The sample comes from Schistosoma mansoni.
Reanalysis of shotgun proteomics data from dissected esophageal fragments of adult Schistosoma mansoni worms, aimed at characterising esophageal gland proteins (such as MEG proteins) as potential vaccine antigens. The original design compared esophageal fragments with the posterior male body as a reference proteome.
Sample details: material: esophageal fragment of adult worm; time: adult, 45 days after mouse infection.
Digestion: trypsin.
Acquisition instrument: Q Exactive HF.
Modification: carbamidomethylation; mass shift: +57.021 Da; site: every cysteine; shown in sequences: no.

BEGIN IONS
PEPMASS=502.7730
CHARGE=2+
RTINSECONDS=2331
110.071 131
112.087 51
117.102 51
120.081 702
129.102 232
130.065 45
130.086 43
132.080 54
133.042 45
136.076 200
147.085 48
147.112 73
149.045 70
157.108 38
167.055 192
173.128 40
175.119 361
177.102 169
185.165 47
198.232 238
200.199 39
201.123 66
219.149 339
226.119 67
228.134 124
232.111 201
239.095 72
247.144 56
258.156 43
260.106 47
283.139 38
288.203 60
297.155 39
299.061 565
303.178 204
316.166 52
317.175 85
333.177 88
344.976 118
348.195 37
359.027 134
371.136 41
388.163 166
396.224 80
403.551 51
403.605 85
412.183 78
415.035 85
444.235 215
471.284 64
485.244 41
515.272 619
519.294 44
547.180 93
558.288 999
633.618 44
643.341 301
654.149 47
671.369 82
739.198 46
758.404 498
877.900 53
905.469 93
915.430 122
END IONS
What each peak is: 120.08 is imm. F | 129.10 is y1-18 | 130.09 is y1-17 | 147.11 is y1 | 219.15 is a2 | 247.14 is b2 | 283.14 is internal PQG | 316.17 is b3-18 | 333.18 is y3 | 396.22 is internal IPQG | 412.18 is internal PQGE | 444.24 is y8-18(2+) | 558.29 is y5 | 671.37 is y6 | 758.40 is y7 | 905.47 is y8
Putative IDs: {"VFSIPQGEK": 0.99}
Modifications: none
Theoretical neutral mass: 1003.5338 Da
Precursor mass error: -2.4 ppm
Matched intensity: 40%
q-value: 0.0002
Protein: Putative wipi-2 (A0A3Q0KPZ9)
Position in protein: 208-216
Protein's organism: Schistosoma mansoni
Order not fixed by the main ion series: P5-Q6, G7-E8